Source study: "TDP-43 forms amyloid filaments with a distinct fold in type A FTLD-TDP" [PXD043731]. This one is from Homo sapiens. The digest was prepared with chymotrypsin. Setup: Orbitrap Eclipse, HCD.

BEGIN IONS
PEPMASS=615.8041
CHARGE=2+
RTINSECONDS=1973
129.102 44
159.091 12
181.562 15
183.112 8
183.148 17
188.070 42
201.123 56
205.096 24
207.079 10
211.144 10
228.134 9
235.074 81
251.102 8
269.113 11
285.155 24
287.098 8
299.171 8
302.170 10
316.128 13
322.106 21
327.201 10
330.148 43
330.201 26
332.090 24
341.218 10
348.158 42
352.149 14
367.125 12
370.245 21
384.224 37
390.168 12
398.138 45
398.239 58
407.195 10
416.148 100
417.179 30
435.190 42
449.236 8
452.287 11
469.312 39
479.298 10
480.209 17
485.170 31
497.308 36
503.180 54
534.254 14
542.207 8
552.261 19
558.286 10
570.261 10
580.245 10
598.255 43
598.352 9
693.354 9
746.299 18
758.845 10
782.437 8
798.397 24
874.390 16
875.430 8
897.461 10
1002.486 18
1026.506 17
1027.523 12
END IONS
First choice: DIKKPAEDEW, probability 99%
Mods: none | Monoisotopic mass: 1229.5928 Da | Precursor mass error: +0.7 ppm | Matched intensity: 15% | Bond coverage: 8 of 9 | Organism: Homo sapiens | Measured neutral mass: 1229.594 Da | Residues whose order the peaks leave open: P5-A6
Ion assignments:
201.12 a2
205.10 y1
1002.49 y8
746.30 y6
1026.51 b9
874.39 y7
316.13 y2-H2O
159.09 imm(W)
897.46 b8
327.20 b6²⁺
558.29 y9²⁺
449.24 b8²⁺
782.44 b7